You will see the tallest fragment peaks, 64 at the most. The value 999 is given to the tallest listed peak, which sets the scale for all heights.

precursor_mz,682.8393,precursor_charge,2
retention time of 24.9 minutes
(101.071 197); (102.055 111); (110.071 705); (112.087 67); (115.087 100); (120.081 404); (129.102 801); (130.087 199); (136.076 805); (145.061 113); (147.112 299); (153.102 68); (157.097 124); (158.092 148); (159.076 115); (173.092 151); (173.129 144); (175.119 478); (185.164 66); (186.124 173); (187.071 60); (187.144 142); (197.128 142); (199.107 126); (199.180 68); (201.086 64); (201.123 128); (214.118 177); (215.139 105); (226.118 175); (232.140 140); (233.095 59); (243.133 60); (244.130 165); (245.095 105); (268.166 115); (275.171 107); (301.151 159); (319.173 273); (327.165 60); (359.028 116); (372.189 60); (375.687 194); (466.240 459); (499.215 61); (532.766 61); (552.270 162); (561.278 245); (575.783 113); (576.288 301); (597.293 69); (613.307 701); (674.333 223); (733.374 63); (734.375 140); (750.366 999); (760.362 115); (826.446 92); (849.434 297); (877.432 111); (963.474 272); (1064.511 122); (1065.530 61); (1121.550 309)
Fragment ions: {"175.119": "y1", "232.140": "y2", "319.173": "y3", "466.240": "y4", "613.307": "y5", "750.366": "y6", "375.687": "y6²⁺", "849.434": "y7", "963.474": "y8", "532.766": "y9²⁺", "1121.550": "y10", "561.278": "y10²⁺", "145.061": "b2", "244.130": "b3", "301.151": "b4", "158.092": "y1-NH3", "552.270": "y10-H2O²⁺", "226.118": "b3-H2O", "499.215": "b6-NH3", "597.293": "b7-H2O", "674.333": "precursor-NH3²⁺", "129.102": "internal-GV-CO", "157.097": "internal-GV", "159.076": "internal-GT", "186.124": "internal-NV-CO", "214.118": "internal-NV", "372.189": "internal-VGTN", "110.071": "immonium H", "112.087": "immonium R-NH3", "120.081": "immonium F"}
Likeliest peptide: SGVGTNVHFFSGR
Chance of being right: 0.99
Modified residues: none
Molecular formula: C60H89N19O18
Theoretical neutral mass: 1363.6633 Da
Mass error: +0.5 ppm
Precursor neutral mass: 1363.664 Da
Order not fixed by the main ion series: S1-G2

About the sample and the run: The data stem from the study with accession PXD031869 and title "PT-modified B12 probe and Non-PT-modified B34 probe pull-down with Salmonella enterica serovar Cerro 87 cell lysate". The origin of the sample is Salmonella enterica subsp. enterica serovar Cerro. Sample details: strain: Cerro 87; material: cell lysate pull-down; medium: LB; treatment: PT-modified DNA probe B12 pull-down. Proteolytic enzyme: trypsin. Source instrument: Q Exactive.